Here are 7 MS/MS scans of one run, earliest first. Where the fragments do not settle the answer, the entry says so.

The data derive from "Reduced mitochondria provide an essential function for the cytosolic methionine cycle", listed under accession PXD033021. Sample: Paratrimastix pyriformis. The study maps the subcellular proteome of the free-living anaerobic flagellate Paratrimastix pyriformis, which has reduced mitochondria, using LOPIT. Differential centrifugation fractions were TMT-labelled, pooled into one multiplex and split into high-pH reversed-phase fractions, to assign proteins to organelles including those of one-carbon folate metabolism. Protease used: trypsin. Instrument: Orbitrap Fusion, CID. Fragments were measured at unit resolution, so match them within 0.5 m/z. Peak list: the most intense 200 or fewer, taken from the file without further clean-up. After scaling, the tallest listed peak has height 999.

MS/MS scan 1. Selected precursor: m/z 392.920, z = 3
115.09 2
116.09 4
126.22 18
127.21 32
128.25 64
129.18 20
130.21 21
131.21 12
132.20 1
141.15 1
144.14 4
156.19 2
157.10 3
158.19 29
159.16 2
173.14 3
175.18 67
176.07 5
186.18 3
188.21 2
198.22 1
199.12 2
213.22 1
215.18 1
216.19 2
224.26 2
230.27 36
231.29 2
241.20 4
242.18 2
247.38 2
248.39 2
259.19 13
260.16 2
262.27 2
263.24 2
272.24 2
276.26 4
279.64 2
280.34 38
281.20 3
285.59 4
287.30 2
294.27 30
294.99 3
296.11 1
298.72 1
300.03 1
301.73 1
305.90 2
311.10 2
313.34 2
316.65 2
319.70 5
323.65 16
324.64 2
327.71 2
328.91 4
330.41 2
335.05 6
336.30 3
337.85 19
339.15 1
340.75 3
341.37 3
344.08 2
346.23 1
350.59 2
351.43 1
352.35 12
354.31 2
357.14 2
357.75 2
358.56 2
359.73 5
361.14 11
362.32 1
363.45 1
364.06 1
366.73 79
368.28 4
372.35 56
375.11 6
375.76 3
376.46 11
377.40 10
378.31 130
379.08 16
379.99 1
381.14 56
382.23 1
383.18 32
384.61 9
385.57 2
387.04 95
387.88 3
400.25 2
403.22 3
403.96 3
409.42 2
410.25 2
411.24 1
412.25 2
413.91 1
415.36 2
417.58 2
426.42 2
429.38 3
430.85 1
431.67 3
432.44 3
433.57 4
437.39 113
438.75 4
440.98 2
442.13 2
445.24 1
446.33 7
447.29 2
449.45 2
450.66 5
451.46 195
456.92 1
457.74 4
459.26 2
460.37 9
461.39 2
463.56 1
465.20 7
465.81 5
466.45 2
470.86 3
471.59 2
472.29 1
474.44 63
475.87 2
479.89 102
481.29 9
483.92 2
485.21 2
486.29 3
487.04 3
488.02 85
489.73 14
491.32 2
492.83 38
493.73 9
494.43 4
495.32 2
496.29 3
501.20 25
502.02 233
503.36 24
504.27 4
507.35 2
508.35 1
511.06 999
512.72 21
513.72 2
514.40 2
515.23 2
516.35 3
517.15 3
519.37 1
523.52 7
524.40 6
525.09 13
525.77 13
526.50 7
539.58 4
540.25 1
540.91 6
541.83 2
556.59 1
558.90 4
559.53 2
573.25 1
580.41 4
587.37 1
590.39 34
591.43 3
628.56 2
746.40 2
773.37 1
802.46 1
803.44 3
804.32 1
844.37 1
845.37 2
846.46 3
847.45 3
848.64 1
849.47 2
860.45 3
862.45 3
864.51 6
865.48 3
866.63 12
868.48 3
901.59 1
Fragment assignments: y1-NH3 (158.19), y1 (175.18), b1²⁺ (294.27), y3-NH3 (372.35), precursor-H2O³⁺ (387.04), b5²⁺ (451.46), b6-H2O²⁺ (492.83), b6²⁺ (502.02), y5 (503.36), y5 isotope (504.27), y6 (590.39), y6 isotope (591.43)
Leading candidate: (+229.16)-K(+229.16)SGGLTR (80%)

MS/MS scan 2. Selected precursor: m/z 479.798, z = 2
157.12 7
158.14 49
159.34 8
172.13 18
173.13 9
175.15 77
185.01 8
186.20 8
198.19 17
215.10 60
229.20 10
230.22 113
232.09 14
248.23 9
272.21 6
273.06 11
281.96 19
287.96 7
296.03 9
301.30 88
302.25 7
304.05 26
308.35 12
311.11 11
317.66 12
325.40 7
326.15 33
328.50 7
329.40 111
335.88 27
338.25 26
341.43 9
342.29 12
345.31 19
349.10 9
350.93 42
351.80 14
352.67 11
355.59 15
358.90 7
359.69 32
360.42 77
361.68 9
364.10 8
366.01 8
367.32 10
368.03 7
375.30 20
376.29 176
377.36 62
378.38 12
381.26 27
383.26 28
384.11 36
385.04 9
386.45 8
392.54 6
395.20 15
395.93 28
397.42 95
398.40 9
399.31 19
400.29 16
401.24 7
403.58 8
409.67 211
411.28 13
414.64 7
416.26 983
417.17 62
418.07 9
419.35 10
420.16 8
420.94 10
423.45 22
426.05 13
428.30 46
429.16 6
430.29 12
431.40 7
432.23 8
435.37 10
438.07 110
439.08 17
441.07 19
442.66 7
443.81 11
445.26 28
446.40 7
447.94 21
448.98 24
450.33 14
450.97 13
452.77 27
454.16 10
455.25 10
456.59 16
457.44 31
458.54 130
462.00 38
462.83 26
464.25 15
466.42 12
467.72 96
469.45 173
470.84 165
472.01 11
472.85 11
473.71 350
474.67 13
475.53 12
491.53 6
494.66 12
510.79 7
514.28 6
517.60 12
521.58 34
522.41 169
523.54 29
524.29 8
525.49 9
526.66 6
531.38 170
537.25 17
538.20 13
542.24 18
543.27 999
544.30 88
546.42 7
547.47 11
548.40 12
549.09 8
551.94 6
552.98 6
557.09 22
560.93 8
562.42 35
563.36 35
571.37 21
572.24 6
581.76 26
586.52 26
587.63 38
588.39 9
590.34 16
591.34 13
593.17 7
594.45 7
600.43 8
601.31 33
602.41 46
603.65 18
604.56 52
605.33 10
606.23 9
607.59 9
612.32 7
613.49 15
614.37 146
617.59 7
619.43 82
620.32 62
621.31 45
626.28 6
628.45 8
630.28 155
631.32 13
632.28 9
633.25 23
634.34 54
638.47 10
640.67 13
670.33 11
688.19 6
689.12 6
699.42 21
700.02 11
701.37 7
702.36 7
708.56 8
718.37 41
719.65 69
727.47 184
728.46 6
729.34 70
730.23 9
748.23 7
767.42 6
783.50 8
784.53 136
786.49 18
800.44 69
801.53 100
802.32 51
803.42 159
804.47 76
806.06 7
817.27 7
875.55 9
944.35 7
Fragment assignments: y1-NH3 (158.14), y1 (175.15), y2-NH3 (215.10), a1 (301.30), b1 (329.40), y4 (416.26), y4 isotope (417.17), b2 (428.30), b2 isotope (429.16), precursor-H2O²⁺ (470.84), y5 (531.38), b3 (543.27), b3 isotope (544.30), b4 (614.37), y6 (630.28), y6 isotope (631.32), b5 (727.47), b5 isotope (728.46), b6 (784.53)
Leading candidate: (+229.16)-VVDAIGR (90%)
Modifications: a TMT 6/10/11-plex tag on the N-terminus | Molecular formula: C39[13C]4H76N11[15N]O12 | Bond coverage: 6 of 6 | Source protein: Nucleolar 27S pre-rRNA processing Urb2/Npa2 C-terminal domain-containing protein (PAPYR_2978, A0ABQ8USQ2) | Organism: Paratrimastix pyriformis

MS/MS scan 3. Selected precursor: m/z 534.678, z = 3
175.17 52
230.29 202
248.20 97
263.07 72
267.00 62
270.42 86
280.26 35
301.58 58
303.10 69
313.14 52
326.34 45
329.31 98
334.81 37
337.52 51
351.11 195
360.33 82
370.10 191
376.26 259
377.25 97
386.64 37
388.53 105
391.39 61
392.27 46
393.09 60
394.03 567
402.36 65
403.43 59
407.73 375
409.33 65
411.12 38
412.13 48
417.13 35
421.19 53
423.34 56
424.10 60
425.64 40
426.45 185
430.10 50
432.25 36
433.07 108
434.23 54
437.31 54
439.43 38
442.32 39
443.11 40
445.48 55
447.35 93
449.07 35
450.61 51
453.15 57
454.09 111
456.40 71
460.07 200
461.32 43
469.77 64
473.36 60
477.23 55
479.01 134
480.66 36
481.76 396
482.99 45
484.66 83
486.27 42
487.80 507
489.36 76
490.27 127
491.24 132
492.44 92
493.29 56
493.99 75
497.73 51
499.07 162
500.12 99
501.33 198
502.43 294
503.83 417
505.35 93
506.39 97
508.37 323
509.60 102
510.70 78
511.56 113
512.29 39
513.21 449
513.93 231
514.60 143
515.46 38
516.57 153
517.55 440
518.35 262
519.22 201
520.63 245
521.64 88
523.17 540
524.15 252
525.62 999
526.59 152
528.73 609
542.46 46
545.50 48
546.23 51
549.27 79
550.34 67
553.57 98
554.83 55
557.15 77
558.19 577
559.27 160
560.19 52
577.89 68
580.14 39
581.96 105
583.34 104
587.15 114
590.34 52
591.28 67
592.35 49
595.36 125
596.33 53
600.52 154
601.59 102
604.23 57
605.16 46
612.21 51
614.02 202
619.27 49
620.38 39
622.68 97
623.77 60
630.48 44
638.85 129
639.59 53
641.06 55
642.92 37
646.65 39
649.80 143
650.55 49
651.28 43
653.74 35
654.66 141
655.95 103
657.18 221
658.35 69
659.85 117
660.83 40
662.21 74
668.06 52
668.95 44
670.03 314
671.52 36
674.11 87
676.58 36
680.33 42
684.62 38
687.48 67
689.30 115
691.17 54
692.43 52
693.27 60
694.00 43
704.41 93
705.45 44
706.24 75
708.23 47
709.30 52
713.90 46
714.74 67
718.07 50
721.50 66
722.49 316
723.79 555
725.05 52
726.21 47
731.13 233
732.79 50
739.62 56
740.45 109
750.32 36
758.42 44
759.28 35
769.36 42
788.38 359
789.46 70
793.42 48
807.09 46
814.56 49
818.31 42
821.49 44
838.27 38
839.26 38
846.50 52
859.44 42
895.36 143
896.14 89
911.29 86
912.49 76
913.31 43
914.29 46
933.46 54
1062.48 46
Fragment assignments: nothing assigned
Leading candidate: no reliable match

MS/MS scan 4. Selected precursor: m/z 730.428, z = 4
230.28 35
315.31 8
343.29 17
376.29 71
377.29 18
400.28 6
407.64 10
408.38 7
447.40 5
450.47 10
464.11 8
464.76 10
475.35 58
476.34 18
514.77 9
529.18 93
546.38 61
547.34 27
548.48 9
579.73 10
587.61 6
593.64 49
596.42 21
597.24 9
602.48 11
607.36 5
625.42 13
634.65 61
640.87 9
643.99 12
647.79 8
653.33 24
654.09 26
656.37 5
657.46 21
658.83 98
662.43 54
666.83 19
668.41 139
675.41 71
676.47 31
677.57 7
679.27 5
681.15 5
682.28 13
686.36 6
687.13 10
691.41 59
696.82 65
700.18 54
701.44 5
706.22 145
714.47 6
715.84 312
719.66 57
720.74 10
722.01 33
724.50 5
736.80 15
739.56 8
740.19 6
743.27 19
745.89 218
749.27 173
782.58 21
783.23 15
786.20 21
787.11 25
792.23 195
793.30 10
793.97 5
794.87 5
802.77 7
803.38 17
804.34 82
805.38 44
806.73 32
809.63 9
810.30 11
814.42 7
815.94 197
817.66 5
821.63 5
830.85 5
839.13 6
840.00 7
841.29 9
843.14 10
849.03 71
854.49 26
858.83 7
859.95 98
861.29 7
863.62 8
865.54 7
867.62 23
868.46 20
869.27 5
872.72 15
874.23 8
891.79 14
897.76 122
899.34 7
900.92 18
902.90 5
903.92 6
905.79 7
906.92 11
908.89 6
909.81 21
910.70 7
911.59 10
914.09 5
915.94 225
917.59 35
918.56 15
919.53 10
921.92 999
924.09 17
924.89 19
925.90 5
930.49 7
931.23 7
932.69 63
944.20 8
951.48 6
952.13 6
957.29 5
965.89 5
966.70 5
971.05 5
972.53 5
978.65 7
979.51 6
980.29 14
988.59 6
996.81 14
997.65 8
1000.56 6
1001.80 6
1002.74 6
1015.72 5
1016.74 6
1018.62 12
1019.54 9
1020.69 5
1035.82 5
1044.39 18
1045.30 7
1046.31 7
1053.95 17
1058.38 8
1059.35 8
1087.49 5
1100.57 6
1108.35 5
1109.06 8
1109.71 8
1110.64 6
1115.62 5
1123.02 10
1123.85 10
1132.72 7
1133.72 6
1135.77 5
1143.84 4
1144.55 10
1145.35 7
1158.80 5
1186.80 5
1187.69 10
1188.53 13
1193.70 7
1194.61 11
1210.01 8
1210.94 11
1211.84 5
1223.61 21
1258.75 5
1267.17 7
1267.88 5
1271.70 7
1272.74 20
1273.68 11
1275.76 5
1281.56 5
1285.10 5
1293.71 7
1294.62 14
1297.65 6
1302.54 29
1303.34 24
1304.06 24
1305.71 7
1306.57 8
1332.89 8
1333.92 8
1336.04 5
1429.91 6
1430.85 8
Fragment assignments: y1 (376.29), y1 isotope (377.29), y2 (475.35), y2 isotope (476.34), b6²⁺ (529.18), y3 (546.38), y3 isotope (547.34), y4-H2O (657.46), y13-H2O³⁺ (658.83), b12³⁺ (668.41), y4 (675.41), y4 isotope (676.47), b9-H2O²⁺ or b13³⁺ (706.22), b9²⁺ (715.84), y9²⁺ (745.89), b15³⁺ (792.23), y5 (804.34), y5 isotope (805.38), y17³⁺ (859.95), y11²⁺ (867.62), y6 (917.59), y6 isotope (918.56)
Leading candidate: (+229.16)-LGGK(+229.16)LEEEDK(+229.16)NTIEEAVK(+229.16) (99%)
Modifications: a TMT 6/10/11-plex tag on the N-terminus, a TMT 6/10/11-plex tag on K4, a TMT 6/10/11-plex tag on K10 and a TMT 6/10/11-plex tag on K18 | Molecular formula: C117[13C]16H224N26[15N]4O41 | Bond coverage: 10 of 17 | Source protein: Luminal-binding protein 4 (PAPYR_3039, A0ABQ8UTB7) | Organism: Paratrimastix pyriformis

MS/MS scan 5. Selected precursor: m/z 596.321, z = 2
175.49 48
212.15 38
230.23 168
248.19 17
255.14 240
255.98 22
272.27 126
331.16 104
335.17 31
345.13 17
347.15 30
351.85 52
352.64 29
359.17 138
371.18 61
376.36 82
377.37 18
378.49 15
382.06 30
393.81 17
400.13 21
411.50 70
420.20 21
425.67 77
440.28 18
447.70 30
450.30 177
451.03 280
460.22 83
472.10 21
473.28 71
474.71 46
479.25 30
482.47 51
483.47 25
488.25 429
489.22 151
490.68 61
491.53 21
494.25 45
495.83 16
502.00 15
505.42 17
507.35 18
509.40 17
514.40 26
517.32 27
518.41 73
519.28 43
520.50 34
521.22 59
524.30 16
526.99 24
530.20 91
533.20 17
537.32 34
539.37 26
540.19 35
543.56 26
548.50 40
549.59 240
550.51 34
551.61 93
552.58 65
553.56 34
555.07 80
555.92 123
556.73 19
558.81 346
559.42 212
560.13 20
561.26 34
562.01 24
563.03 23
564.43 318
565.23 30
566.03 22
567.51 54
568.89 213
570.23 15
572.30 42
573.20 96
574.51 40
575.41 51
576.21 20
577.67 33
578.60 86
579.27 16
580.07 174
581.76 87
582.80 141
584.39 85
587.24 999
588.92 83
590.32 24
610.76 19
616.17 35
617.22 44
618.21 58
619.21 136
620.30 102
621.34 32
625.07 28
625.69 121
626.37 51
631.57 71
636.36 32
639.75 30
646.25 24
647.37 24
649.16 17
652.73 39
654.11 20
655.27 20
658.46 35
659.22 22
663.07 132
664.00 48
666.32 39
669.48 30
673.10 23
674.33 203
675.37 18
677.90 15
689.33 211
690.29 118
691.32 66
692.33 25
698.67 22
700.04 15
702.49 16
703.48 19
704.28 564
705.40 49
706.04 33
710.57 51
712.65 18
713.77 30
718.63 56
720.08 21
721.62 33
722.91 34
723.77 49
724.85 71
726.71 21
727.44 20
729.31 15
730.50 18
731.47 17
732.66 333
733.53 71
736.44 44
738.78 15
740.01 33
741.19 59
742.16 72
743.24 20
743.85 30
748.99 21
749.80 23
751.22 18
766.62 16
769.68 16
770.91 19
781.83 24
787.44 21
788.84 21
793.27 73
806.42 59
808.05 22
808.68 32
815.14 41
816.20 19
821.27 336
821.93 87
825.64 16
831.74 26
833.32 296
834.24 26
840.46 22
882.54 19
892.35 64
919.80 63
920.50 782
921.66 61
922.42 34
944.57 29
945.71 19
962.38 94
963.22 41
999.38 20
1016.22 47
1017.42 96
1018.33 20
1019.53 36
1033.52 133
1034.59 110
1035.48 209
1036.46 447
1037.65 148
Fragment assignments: y2-NH3 (255.14), y2 (272.27), a1 (331.16), b1 (359.17), y3 (371.18), a2 (460.22), b2 (488.25), b2 isotope (489.22), precursor-H2O²⁺ (587.24), b3 (674.33), b3 isotope (675.37), y5 (704.28), y5 isotope (705.40), b4 (821.27), y6 (833.32), y6 isotope (834.24), b5 (920.50), b5 isotope (921.66), b6 (1017.42), b6 isotope (1018.33)
Leading candidate: (+229.16)-EEWFVPR (85%)
Modifications: a TMT 6/10/11-plex tag on the N-terminus | Molecular formula: C54[13C]4H83N12[15N]O14 | Bond coverage: 6 of 6 | Source protein: Strictosidine synthase (PAPYR_8090, A0ABQ8UBE0) | Organism: Paratrimastix pyriformis

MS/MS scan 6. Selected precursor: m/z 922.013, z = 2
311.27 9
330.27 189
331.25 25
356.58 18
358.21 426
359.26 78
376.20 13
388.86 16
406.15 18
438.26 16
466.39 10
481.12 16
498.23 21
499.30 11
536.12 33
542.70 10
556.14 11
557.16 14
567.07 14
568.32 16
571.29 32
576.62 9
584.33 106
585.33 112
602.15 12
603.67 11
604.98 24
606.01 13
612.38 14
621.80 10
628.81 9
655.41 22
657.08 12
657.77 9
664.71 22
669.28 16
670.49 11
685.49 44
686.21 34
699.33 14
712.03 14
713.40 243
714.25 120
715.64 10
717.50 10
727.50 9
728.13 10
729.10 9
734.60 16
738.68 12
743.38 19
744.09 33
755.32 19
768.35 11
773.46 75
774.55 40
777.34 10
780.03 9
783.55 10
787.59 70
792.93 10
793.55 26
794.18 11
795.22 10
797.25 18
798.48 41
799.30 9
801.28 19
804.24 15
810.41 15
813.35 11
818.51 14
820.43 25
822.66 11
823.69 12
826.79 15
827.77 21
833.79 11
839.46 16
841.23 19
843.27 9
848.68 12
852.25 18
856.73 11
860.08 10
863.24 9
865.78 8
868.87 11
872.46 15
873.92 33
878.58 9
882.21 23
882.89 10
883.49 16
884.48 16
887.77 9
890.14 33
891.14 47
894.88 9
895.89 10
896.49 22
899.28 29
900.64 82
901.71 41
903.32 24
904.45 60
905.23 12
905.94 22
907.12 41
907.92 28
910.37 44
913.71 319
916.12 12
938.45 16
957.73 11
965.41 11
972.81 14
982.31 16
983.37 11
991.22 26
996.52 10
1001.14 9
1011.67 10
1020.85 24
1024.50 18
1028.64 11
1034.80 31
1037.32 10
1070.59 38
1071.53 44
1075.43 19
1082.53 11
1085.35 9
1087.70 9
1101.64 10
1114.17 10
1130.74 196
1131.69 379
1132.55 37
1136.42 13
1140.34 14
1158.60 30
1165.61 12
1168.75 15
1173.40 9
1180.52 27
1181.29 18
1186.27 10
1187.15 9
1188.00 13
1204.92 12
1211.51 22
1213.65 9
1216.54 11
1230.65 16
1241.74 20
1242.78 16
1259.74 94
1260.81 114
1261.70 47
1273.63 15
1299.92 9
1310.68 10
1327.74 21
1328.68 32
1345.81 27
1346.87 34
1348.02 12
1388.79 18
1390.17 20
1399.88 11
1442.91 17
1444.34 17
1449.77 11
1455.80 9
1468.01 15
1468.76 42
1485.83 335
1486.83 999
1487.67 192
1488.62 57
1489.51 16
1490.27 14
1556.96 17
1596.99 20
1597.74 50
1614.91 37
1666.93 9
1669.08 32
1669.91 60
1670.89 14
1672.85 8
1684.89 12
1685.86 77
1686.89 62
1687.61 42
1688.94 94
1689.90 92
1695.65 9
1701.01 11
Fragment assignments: a1 (330.27), b1 (358.21), b1 isotope (359.26), y4 (498.23), b3 (584.33), y5 (585.33), a4 (685.49), b4 (713.40), b4 isotope (714.25), y7 (773.46), y7 isotope (774.55), b5-NH3 (793.55), b7 (1070.59), y10 (1130.74), y11 (1259.74), b10-H2O (1327.74), b10-NH3 (1328.68), b10 (1345.81), y13-NH3 (1468.76), y13 (1485.83)
Leading candidate: (+229.16)-QPEEPLFSTSPLLR (99%)
Modifications: a TMT 6/10/11-plex tag on the N-terminus | Molecular formula: C81[13C]4H136N19[15N]O25 | Bond coverage: 6 of 13 | Source protein: Transmembrane protein 115 (PAPYR_2279, A0ABQ8UQ02) | Organism: Paratrimastix pyriformis

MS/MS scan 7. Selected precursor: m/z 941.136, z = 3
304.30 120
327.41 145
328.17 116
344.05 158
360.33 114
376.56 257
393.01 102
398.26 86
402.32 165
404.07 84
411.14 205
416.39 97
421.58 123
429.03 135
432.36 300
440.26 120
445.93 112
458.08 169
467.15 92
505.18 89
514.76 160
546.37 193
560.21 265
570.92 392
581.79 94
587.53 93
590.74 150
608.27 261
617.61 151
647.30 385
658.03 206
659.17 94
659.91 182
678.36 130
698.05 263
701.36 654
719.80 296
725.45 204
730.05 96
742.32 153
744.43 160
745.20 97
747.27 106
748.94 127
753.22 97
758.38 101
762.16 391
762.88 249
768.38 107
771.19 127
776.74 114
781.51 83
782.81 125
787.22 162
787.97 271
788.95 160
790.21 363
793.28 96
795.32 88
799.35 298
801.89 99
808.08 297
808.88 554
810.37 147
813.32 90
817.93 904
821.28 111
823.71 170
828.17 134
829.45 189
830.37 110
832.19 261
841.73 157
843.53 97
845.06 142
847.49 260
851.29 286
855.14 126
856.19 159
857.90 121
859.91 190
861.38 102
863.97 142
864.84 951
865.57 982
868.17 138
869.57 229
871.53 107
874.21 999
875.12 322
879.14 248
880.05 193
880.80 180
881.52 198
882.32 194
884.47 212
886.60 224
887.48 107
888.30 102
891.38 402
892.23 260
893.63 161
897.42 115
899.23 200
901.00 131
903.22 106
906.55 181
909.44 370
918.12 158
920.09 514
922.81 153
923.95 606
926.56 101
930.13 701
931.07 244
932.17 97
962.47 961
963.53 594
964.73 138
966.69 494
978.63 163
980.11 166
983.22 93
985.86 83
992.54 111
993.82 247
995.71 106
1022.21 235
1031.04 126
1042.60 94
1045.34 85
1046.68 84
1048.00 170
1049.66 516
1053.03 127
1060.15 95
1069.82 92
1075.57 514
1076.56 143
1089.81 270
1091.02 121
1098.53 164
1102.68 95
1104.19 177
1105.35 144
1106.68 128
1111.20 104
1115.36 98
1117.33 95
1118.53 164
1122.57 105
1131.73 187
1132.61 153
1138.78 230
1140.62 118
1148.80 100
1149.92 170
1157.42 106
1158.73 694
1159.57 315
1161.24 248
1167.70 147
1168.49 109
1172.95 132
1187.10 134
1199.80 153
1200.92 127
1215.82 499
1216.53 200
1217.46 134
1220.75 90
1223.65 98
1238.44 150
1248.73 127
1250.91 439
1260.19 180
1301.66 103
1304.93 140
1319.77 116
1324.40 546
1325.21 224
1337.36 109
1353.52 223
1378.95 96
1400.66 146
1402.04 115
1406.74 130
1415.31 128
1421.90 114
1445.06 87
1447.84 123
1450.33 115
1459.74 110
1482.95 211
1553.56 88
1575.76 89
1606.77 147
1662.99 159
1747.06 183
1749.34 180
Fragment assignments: y2 (304.30), y3 (432.36), y4 (560.21), y5 (647.30), b11²⁺ (701.36), y6 (762.16), b6 (829.45), b6 isotope (830.37), b14²⁺ (874.21), y7 (891.38), y7 isotope (892.23), y8 (962.47), y8 isotope (963.53), y18²⁺ (1046.68), y9 (1075.57), y9 isotope (1076.56), b19²⁺ (1131.73), b9 (1158.73), b9 isotope (1159.57), b10 (1215.82), b21-H2O²⁺ (1250.91), b22²⁺ (1324.40), y13 (1606.77), b14 (1747.06)
Leading candidate: (+229.16)-VGENTVDTLGWMTLLAEDSQQER (90%)
Modifications: a TMT 6/10/11-plex tag on the N-terminus | Molecular formula: C117[13C]4H194N31[15N]O43S | Bond coverage: 14 of 22 | Source protein: Uncharacterized protein (PAPYR_6889, A0ABQ8UEF5) | Organism: Paratrimastix pyriformis